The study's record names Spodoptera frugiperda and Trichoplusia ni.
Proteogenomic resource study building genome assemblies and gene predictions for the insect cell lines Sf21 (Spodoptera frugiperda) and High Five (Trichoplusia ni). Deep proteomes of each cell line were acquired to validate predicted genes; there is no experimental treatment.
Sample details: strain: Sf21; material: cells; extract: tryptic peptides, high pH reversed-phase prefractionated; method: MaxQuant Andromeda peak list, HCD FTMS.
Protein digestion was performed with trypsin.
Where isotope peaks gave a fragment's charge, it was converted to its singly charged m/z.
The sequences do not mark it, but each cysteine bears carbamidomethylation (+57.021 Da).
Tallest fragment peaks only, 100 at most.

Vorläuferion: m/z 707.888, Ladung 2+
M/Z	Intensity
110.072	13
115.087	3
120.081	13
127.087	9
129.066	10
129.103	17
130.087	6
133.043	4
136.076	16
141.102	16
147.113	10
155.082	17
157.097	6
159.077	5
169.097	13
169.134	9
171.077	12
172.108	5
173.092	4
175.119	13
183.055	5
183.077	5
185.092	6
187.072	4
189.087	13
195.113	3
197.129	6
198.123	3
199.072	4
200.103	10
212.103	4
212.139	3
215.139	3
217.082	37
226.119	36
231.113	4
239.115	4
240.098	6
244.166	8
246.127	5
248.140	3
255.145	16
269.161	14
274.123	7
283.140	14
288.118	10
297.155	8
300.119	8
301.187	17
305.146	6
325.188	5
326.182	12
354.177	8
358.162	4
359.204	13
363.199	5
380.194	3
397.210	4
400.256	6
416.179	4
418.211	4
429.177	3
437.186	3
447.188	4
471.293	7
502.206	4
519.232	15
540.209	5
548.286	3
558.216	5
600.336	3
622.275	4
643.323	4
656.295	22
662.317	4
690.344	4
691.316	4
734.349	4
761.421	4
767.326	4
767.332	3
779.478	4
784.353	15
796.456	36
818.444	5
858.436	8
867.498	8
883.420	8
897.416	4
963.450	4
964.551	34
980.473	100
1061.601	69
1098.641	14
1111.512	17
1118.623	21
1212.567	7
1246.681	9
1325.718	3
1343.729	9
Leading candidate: APGAGPPAPVEAVGPK
Reliability: 99%
Could also be: none found
Mods: none; Formula: C64H103N17O19; Theoretical neutral mass: 1413.7616 Da; Observed mass: 1413.761 Da
What each peak is: {"y1 +K": 147.113, "y2 +P": 244.166, "y3 +G": 301.187, "y4 +V": 400.256, "y5 +A": 471.293, "y6 +E": 600.336, "y8 +PV": 796.456, "y9 +A": 867.498, "y10 +P": 964.551, "y11 +P": 1061.601, "y12 +G": 1118.623, "y14 +GA": 1246.681, "y15 +P": 1343.729, "b2 +AP": 169.097, "b3 +G": 226.119, "b4 +A": 297.155, "b5 +G": 354.177, "b7 +PP": 548.286, "y1-H2O": 129.103, "y1-NH3": 130.087, "y15-H2O": 1325.718, "a2": 141.102, "a3": 198.123, "a4": 269.161, "a5": 326.182, "internal PGAG": 283.140, "internal AVGP": 325.188, "internal PGAGP": 380.194, "internal APVE": 397.210}